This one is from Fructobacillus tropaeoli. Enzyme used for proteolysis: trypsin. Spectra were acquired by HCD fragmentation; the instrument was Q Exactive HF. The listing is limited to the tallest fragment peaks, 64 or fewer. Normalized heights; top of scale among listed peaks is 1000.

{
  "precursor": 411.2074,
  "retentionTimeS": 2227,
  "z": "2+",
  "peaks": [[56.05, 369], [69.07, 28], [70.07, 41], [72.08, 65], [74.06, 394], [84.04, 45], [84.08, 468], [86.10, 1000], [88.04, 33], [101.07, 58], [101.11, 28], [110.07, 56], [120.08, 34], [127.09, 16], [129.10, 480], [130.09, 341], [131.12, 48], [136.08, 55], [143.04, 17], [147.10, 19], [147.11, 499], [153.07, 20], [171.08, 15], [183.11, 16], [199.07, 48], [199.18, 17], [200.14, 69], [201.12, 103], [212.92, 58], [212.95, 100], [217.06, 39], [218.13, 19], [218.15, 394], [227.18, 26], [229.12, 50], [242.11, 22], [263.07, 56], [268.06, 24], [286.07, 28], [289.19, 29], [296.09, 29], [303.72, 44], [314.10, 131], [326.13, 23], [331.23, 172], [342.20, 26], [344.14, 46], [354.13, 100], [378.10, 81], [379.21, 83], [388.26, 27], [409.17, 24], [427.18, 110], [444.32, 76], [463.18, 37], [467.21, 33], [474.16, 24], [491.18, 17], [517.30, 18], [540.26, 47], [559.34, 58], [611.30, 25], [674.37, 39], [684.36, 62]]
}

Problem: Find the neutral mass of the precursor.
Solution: 820.400 Da [(m/z − 1.00728) × 2].

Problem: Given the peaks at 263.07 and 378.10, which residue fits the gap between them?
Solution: The gap equals 115.03 and corresponds to aspartate (D), which has a residue mass of 115.03.

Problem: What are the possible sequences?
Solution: M[Oxidation]DDILAK
Estimated confidence: firm, 99%

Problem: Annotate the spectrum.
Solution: 86.10 [L/I immonium], 147.11 [y1], 129.10 [y1-H2O], 84.08 [K-NH3 immonium], 218.15 [y2], 130.09 [y1-NH3], 331.23 [y3], 314.10 [b3-CH4SO], 427.18 [b4-CH4SO], 201.12 [y2-NH3], 379.21 [prec-CH4SO 2+], 378.10 [b3], 444.32 [y4], 200.14 [y2-H2O], 559.34 [y5], 263.07 [b2], 229.12 [int DI], 199.07 [b2-CH4SO], 540.26 [b5-CH4SO], 344.14 [int DDI], 674.37 [y6], 463.18 [a4], 88.04 [D immonium], 101.11 [K immonium], 342.20 [int DIL], 227.18 [int IL], 611.30 [b6-CH4SO], 199.18 [int IL-CO], 491.18 [b4]